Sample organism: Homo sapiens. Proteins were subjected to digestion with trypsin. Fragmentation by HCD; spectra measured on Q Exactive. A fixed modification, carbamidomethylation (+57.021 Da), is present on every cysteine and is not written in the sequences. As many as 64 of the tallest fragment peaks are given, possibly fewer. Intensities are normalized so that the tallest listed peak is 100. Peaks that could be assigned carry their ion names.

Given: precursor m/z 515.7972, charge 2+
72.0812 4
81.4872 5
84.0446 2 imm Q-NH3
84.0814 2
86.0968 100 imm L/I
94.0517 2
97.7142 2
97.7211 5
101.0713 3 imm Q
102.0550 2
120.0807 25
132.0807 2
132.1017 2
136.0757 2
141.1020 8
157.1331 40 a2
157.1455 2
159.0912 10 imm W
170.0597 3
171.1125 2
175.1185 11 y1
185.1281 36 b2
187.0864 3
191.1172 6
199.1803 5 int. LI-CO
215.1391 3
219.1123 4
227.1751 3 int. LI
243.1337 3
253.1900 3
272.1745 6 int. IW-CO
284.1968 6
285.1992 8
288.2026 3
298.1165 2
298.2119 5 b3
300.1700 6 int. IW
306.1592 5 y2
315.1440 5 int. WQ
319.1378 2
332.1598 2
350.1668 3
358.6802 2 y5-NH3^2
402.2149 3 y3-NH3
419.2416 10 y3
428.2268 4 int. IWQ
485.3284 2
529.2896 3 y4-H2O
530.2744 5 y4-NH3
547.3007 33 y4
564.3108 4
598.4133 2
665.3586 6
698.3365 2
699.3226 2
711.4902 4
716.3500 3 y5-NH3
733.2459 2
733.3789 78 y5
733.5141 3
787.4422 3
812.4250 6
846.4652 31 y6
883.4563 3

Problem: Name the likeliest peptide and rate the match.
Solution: ALIWQLMR (99%)

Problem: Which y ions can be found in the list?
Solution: y1, y2, y3, y4, y5 and y6.